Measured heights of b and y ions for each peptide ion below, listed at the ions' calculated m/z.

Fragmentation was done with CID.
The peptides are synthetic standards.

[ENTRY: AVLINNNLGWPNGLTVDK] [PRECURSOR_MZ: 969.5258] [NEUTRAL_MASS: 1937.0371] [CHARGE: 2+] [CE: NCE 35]
#1 [284.197, 8] b3+
#2 [361.208, 11] y3+
#3 [397.281, 12] b4+
#4 [462.256, 55] y4+
#5 [511.324, 8] b5+
#6 [575.340, 8] y5+
#7 [600.325, 1] y11++
#8 [625.367, 9] b6+
#9 [632.361, 38] y6+
#10 [714.367, 2] y13++
#11 [739.410, 21] b7+
#12 [746.404, 12] y7+
#13 [771.389, 13] y14++
#14 [827.931, 60] y15++
#15 [843.457, 1000] y8+
#16 [852.494, 77] b8+
#17 [884.473, 81] y16++
#18 [909.515, 35] b9+
#19 [934.007, 3] y17++
#20 [1029.536, 150] y9+
#21 [1086.558, 321] y10+
#22 [1095.595, 290] b10+
#23 [1192.647, 6] b11+
#24 [1199.642, 76] y11+
#25 [1306.690, 20] b12+
#26 [1313.685, 51] y12+
#27 [1363.712, 5] b13+
#28 [1427.728, 59] y13+
#29 [1476.796, 45] b14+
#30 [1541.771, 117] y14+
#31 [1577.844, 15] b15+
#32 [1654.855, 11] y15+
#33 [1676.912, 28] b16+
#34 [1767.939, 2] y16+
#35 [1791.939, 19] b17+

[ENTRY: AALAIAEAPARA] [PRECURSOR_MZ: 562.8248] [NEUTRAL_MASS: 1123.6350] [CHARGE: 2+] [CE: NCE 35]
#1 [246.156, 19] y2+
#2 [256.166, 53] b3+
#3 [317.193, 13] y3+
#4 [327.203, 230] b4+
#5 [343.185, 2] y7++
#6 [414.246, 1000] y4+
#7 [440.287, 410] b5+
#8 [485.283, 396] y5+
#9 [491.788, 85] y10++
#10 [511.324, 323] b6+
#11 [518.301, 354] b11++
#12 [527.306, 39] y11++
#13 [614.326, 413] y6+
#14 [640.366, 340] b7+
#15 [685.363, 707] y7+
#16 [711.404, 832] b8+
#17 [798.447, 236] y8+
#18 [808.456, 12] b9+
#19 [869.484, 78] y9+
#20 [879.493, 28] b10+
#21 [982.568, 7] y10+
#22 [1035.595, 1] b11+

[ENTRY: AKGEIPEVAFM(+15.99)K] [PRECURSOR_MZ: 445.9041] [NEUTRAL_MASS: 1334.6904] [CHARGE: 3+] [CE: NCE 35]
#1 [129.084, 44] b3++
#2 [147.113, 31] y1+
#3 [147.578, 31] y2++
#4 [193.605, 2] b4++
#5 [200.139, 35] b2+
#6 [221.112, 10] y3++
#7 [256.630, 152] y4++
#8 [294.148, 34] y2+
#9 [298.674, 121] b6++
#10 [306.165, 414] y5++
#11 [363.195, 408] b7++
#12 [386.203, 48] b4+
#13 [412.729, 1000] b8++
#14 [419.212, 720] y7++
#15 [441.217, 208] y3+
#16 [448.248, 5] b9++
#17 [475.754, 57] y8++
#18 [499.287, 425] b5+
#19 [512.254, 678] y4+
#20 [521.782, 28] b10++
#21 [540.276, 16] y9++
#22 [568.786, 83] y10++
#23 [595.300, 54] b11++
#24 [596.340, 24] b6+
#25 [611.322, 515] y5+
#26 [632.834, 10] y11++
#27 [725.383, 282] b7+
#28 [740.365, 49] y6+
#29 [824.451, 75] b8+
#30 [837.417, 19] y7+
#31 [895.488, 3] b9+

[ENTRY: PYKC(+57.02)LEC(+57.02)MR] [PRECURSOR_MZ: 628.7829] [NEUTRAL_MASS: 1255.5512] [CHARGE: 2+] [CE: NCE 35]
#1 [261.123, 142] b2+
#2 [275.128, 31] b4++
#3 [298.120, 10] y4++
#4 [306.159, 40] y2+
#5 [354.662, 19] y5++
#6 [389.218, 86] b3+
#7 [396.191, 12] b6++
#8 [434.677, 14] y6++
#9 [466.190, 278] y3+
#10 [476.207, 26] b7++
#11 [498.725, 582] y7++
#12 [549.249, 104] b4+
#13 [580.256, 423] y8++
#14 [595.233, 268] y4+
#15 [662.333, 80] b5+
#16 [708.317, 322] y5+
#17 [791.376, 132] b6+
#18 [868.347, 1000] y6+
#19 [951.406, 20] b7+
#20 [996.442, 514] y7+
#21 [1082.447, 68] b8+
#22 [1159.506, 55] y8+

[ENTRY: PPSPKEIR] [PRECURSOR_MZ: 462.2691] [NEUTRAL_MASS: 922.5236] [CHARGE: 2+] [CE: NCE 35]
#1 [175.119, 114] y1+
#2 [195.113, 96] b2+
#3 [254.150, 7] b5++
#4 [273.174, 47] y4++
#5 [282.145, 122] b3+
#6 [288.203, 343] y2+
#7 [318.671, 11] b6++
#8 [321.700, 218] y5++
#9 [365.216, 489] y6++
#10 [375.213, 22] b7++
#11 [379.198, 23] b4+
#12 [413.743, 1000] y7++
#13 [417.246, 131] y3+
#14 [507.293, 52] b5+
#15 [545.341, 92] y4+
#16 [636.335, 171] b6+
#17 [642.393, 467] y5+
#18 [729.425, 348] y6+
#19 [749.419, 89] b7+
#20 [826.478, 389] y7+

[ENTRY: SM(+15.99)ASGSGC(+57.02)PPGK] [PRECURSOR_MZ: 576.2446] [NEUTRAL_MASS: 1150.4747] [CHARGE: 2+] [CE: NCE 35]
#1 [235.075, 81] b2+
#2 [301.187, 11] y3+
#3 [306.112, 126] b3+
#4 [380.176, 24] y8++
#5 [393.144, 52] b4+
#6 [398.240, 282] y4+
#7 [423.692, 24] y9++
#8 [450.165, 24] b5+
#9 [459.211, 10] y10++
#10 [532.729, 253] y11++
#11 [537.197, 118] b6+
#12 [558.270, 1000] y5+
#13 [594.219, 116] b7+
#14 [615.292, 100] y6+
#15 [702.324, 21] y7+
#16 [754.249, 163] b8+
#17 [759.345, 103] y8+
#18 [846.377, 155] y9+
#19 [917.415, 270] y10+

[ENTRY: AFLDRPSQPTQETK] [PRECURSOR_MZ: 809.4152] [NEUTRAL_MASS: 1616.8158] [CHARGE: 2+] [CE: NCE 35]
#1 [248.160, 84] y2+
#2 [332.197, 14] b3+
#3 [377.203, 49] y3+
#4 [394.208, 13] b7++
#5 [416.214, 3] y7++
#6 [447.224, 26] b4+
#7 [458.238, 3] b8++
#8 [505.262, 56] y4+
#9 [557.288, 78] b10++
#10 [586.307, 545] y10++
#11 [603.325, 352] b5+
#12 [606.309, 53] y5+
#13 [621.317, 32] b11++
#14 [700.362, 100] y12++
#15 [700.378, 100] b6+
#16 [703.362, 726] y6+
#17 [736.362, 52] b13++
#18 [773.897, 29] y13++
#19 [787.410, 157] b7+
#20 [915.468, 1000] b8+
#21 [918.453, 25] y8+
#22 [1012.521, 44] b9+
#23 [1015.505, 303] y9+
#24 [1113.569, 187] b10+
#25 [1171.607, 49] y10+
#26 [1241.627, 179] b11+
#27 [1286.634, 47] y11+
#28 [1370.670, 492] b12+
#29 [1399.718, 20] y12+
#30 [1471.718, 146] b13+

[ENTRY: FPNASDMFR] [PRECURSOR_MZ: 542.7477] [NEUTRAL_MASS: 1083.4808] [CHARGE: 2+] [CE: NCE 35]
#1 [175.119, 29] y1+
#2 [245.128, 84] b2+
#3 [284.631, 5] y4++
#4 [322.187, 32] y2+
#5 [328.147, 29] y5++
#6 [359.171, 36] b3+
#7 [430.208, 73] b4+
#8 [453.228, 176] y3+
#9 [469.213, 1000] y8++
#10 [517.241, 38] b5+
#11 [568.255, 103] y4+
#12 [632.267, 90] b6+
#13 [655.287, 299] y5+
#14 [726.324, 189] y6+
#15 [763.308, 10] b7+
#16 [840.367, 379] y7+
#17 [910.376, 34] b8+
#18 [937.420, 60] y8+

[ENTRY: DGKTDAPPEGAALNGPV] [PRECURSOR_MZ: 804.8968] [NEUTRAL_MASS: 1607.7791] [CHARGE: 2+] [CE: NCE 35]
#1 [272.160, 37] y3+
#2 [301.151, 12] b3+
#3 [386.203, 39] y4+
#4 [402.198, 22] b4+
#5 [456.209, 9] b9++
#6 [499.287, 50] y5+
#7 [517.225, 84] b5+
#8 [520.238, 7] b11++
#9 [555.757, 14] b12++
#10 [570.325, 233] y6+
#11 [588.262, 1000] b6+
#12 [612.299, 8] b13++
#13 [641.362, 29] y7+
#14 [669.320, 95] b14++
#15 [685.315, 53] b7+
#16 [697.831, 27] b15++
#17 [698.383, 62] y8+
#18 [718.873, 25] y15++
#19 [746.357, 84] b16++
#20 [747.383, 141] y16++
#21 [782.368, 51] b8+
#22 [827.426, 8] y9+
#23 [911.411, 140] b9+
#24 [924.479, 62] y10+
#25 [968.432, 31] b10+
#26 [1021.531, 967] y11+
#27 [1039.469, 150] b11+
#28 [1092.568, 96] y12+
#29 [1110.506, 168] b12+
#30 [1207.595, 21] y13+
#31 [1223.590, 294] b13+
#32 [1308.643, 37] y14+
#33 [1337.633, 104] b14+
#34 [1394.655, 61] b15+

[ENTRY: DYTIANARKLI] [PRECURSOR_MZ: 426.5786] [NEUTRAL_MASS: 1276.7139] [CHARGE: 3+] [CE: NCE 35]
#1 [132.102, 22] y1+
#2 [187.144, 21] y3++
#3 [245.186, 33] y2+
#4 [265.195, 7] y4++
#5 [279.098, 1000] b2+
#6 [300.713, 55] y5++
#7 [380.145, 226] b3+
#8 [393.253, 17] y7++
#9 [453.227, 14] b8++
#10 [493.229, 53] b4+
#11 [517.275, 30] b9++
#12 [529.382, 18] y4+
#13 [573.817, 405] b10++
#14 [581.851, 56] y10++
#15 [600.419, 17] y5+
#16 [678.309, 1] b6+
#17 [714.462, 15] y6+
#18 [749.346, 1] b7+
#19 [785.499, 19] y7+
#20 [898.583, 4] y8+
#21 [905.448, 1] b8+

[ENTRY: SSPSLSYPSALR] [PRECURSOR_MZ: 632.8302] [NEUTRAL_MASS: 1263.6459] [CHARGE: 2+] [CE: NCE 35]
#1 [272.124, 1] b3+
#2 [288.203, 5] y2+
#3 [359.156, 9] b4+
#4 [359.240, 9] y3+
#5 [446.272, 7] y4+
#6 [453.756, 1] y8++
#7 [472.240, 43] b5+
#8 [497.272, 1] y9++
#9 [543.325, 193] y5+
#10 [545.798, 1000] y10++
#11 [559.272, 42] b6+
#12 [589.314, 10] y11++
#13 [706.388, 116] y6+
#14 [722.336, 57] b7+
#15 [793.420, 219] y7+
#16 [819.388, 4] b8+
#17 [906.420, 30] b9+
#18 [906.504, 30] y8+
#19 [977.457, 4] b10+
#20 [993.536, 12] y9+
#21 [1090.542, 22] b11+
#22 [1090.589, 22] y10+

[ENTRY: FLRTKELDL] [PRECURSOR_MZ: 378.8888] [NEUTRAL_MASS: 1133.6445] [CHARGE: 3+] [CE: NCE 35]
#1 [132.102, 77] y1+
#2 [209.134, 2] b3++
#3 [247.129, 23] y2+
#4 [259.658, 1] b4++
#5 [261.160, 12] b2+
#6 [323.705, 5] b5++
#7 [360.213, 4] y3+
#8 [388.227, 11] b6++
#9 [417.261, 7] b3+
#10 [437.753, 57] y7++
#11 [444.769, 72] b7++
#12 [489.255, 5] y4+
#13 [494.295, 84] y8++
#14 [502.282, 1000] b8++
#15 [518.309, 2] b4+
#16 [617.350, 1] y5+
#17 [646.404, 2] b5+
#18 [718.398, 1] y6+
#19 [775.446, 1] b6+
#20 [888.530, 1] b7+

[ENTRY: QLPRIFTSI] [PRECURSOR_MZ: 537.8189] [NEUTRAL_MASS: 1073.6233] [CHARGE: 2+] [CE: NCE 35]
#1 [219.134, 327] y2+
#2 [242.150, 292] b2+
#3 [320.182, 231] y3+
#4 [339.203, 19] b3+
#5 [378.232, 56] b6++
#6 [417.248, 186] y7++
#7 [428.756, 46] b7++
#8 [467.250, 144] y4+
#9 [472.272, 346] b8++
#10 [473.790, 44] y8++
#11 [495.304, 39] b4+
#12 [580.334, 35] y5+
#13 [608.388, 63] b5+
#14 [736.435, 35] y6+
#15 [755.456, 148] b6+
#16 [833.488, 1000] y7+
#17 [856.504, 162] b7+
#18 [943.536, 65] b8+
#19 [946.572, 7] y8+

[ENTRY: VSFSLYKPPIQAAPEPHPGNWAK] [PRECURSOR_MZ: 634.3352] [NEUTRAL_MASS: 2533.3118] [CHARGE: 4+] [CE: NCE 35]
#1 [187.108, 20] b2+
#2 [202.618, 1] y3++
#3 [218.150, 2] y2+
#4 [270.473, 4] y7+++
#5 [288.150, 6] y5++
#6 [334.176, 39] b3+
#7 [336.677, 5] y6++
#8 [378.189, 23] y10+++
#9 [401.868, 5] y11+++
#10 [404.229, 13] y3+
#11 [405.206, 12] y7++
#12 [413.229, 3] b7++
#13 [421.208, 77] b4+
#14 [425.547, 2] y12+++
#15 [453.733, 792] y8++
#16 [510.282, 34] b9++
#17 [518.254, 16] y9++
#18 [518.272, 16] y4+
#19 [534.292, 339] b5+
#20 [566.780, 174] y10++
#21 [566.824, 174] b10++
#22 [570.630, 168] y16+++
#23 [575.294, 19] y5+
#24 [602.299, 101] y11++
#25 [637.817, 15] y12++
#26 [654.016, 4] b18+++
#27 [666.372, 42] b12++
#28 [667.683, 17] y18+++
#29 [672.346, 152] y6+
#30 [697.356, 85] b6+
#31 [701.847, 113] y13++
#32 [701.890, 113] b13++
#33 [750.417, 18] b14++
#34 [758.389, 14] y14++
#35 [783.411, 1000] y21+++
#36 [806.915, 168] y15++
#37 [812.422, 258] y22+++
#38 [825.451, 47] b7+
#39 [855.442, 401] y16++
#40 [863.464, 2] b16++
#41 [906.458, 30] y8+
#42 [919.489, 13] y17++
#43 [1001.021, 4] y18++
#44 [1019.556, 3] b9+
#45 [1035.501, 3] y9+
#46 [1057.563, 5] y19++
#47 [1101.079, 1] y20++
#48 [1132.553, 61] y10+
#49 [1132.640, 61] b10+
#50 [1203.591, 7] y11+
#51 [1260.699, 3] b11+
#52 [1274.628, 12] y12+
#53 [1331.736, 4] b12+
#54 [1402.773, 13] b13+